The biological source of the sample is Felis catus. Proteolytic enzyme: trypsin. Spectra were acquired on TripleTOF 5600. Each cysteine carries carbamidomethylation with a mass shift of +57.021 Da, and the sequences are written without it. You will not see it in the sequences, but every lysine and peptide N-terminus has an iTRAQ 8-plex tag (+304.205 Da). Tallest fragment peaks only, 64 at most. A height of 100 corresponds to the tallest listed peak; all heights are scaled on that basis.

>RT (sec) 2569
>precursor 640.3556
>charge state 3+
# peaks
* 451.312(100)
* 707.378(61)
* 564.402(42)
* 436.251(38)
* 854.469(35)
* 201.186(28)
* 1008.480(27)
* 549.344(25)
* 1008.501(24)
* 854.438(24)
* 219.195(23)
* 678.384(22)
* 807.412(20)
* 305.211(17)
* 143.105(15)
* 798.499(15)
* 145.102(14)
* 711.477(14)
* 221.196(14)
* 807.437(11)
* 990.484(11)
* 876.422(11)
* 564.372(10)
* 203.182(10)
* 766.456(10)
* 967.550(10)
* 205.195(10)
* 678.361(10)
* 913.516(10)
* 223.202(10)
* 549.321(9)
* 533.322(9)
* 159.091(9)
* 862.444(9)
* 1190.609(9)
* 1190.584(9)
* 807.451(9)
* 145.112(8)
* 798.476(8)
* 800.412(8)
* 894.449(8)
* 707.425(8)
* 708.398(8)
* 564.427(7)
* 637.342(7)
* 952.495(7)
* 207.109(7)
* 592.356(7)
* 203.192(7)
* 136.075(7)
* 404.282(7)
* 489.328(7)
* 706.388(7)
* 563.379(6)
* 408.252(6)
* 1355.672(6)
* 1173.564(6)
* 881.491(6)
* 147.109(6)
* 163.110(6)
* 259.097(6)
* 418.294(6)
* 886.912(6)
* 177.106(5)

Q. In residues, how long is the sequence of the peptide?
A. Residues: 11.

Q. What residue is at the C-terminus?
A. Lysine, i.e. K.

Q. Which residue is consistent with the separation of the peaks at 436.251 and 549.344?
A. The spacing of 113.093 matches leucine or isoleucine (L/I), whose residue mass is 113.084.

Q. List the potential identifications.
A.
1. MLEESNLSFLK [99%]

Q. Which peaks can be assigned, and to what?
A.
- 451.312: y1
- 564.402: y2
- 711.477: y3
- 798.499: y4
- 436.251: b1
- 549.344: b2
- 678.384: b3
- 807.412: b4
- 894.449: b5
- 1008.501: b6
- 1355.672: b9
- 990.484: b6-H2O
- 1190.609: b8-H2O
- 408.252: a1
- 305.211: tag ion

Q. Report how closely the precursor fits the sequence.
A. The error is -12.8 ppm, given a calculated m/z of 640.3638.

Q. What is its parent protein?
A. Caspase 8 (CASP8, A0ABI8A1X0), residues 53 to 63; the same sequence is also encoded elsewhere (other genes: 1).

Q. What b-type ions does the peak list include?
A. b1, b2, b3, b4, b5, b6 and b9.